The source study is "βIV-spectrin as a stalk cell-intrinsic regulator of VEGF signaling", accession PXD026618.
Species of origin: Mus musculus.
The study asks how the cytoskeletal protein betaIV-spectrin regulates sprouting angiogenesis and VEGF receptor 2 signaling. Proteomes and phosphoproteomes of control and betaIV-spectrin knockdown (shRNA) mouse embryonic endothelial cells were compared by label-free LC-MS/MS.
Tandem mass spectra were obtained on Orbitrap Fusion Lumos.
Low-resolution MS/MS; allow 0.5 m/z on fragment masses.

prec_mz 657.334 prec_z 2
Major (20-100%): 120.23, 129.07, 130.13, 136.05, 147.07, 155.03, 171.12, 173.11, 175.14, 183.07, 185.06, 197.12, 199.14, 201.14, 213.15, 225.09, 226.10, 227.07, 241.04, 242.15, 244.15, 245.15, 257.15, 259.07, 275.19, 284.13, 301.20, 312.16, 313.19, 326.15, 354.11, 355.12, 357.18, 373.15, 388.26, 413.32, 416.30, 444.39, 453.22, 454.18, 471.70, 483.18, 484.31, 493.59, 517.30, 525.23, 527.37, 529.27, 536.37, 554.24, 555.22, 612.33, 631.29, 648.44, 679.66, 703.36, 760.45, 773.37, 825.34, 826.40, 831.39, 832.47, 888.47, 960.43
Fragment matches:
147.07	y1
275.19	y2
388.26	y3
517.30	y4
631.29	y5
760.45	y6
831.39	y7
416.30	y7(2+)
960.43	y8
225.09	b2
354.11	b3
483.18	b4
554.24	b5
129.07	y1-H2O
257.15	y2-H2O
197.12	a2
326.15	a3
648.44	precursor-H2O(2+)
832.47	y7 iso1
Top candidate: [-17.0265]-QLEEAENELKK - almost certain, 99%
Mods: cyclisation to pyroglutamate on the N-terminus
Molecular formula: C56H92N14O22
Intensity explained: 38%
Measured neutral mass: 1312.653 Da